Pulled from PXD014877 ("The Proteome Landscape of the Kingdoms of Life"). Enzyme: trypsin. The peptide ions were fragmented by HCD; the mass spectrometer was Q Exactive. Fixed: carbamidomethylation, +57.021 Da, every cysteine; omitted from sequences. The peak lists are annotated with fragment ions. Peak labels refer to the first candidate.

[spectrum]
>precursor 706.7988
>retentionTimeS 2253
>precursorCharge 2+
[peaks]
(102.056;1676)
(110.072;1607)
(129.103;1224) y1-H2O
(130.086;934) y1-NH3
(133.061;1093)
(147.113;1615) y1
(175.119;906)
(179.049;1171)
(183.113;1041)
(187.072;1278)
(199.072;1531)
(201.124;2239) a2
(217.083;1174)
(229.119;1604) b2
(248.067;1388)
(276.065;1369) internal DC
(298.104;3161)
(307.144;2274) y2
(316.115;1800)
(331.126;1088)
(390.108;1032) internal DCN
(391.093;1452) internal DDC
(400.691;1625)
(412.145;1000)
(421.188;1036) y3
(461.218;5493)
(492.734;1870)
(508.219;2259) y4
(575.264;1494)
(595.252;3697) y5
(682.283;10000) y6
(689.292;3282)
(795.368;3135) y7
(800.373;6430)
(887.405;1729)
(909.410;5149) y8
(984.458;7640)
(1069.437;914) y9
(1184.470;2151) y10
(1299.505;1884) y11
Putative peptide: LDDCNLSSSNCK (high, 90%)
Mods: only the fixed ones | Molecular formula: C53H89N17O24S2 | Calculated monoisotopic mass: 1411.5708 Da | Precursor error: +8.7 ppm | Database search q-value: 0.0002